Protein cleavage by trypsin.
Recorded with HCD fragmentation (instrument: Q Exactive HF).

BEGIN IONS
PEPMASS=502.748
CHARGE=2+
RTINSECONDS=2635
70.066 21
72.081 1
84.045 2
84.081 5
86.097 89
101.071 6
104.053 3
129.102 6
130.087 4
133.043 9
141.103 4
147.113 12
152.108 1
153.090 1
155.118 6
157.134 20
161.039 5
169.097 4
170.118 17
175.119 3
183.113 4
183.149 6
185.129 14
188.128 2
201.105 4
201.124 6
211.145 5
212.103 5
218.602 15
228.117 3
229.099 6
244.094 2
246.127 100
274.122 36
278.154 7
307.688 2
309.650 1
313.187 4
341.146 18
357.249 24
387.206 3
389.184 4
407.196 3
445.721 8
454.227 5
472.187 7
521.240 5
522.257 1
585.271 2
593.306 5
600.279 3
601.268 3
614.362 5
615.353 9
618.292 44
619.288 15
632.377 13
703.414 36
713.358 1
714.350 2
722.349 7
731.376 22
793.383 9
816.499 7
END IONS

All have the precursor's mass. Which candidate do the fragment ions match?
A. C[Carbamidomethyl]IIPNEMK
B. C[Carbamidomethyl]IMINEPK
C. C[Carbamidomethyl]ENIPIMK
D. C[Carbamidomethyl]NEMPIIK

Option A: C[Carbamidomethyl]IIPNEMK. b and y ion matches: 9 for A, 3 for B, 2 for C and 1 for D.

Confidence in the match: confident, 99%
Assigned peaks:
imm P	70.066
imm E-H2O	84.045
imm K-NH3	84.081
imm L/I	86.097
imm M	104.053
y1-H2O	129.102
y1-NH3	130.087
a1	133.043
y1	147.113
IP-CO internal	183.149
IP internal	211.145
PN internal	212.103
NE internal	244.094
a2	246.127
b2	274.122
y2	278.154
y5++	309.650
PNE internal	341.146
b3	387.206
y3-H2O	389.184
y3	407.196
IPNE internal	454.227
PNEM internal	472.187
y4	521.240
y5-H2O	600.279
y5-NH3	601.268
y5	618.292
y6-NH3	714.350
y6	731.376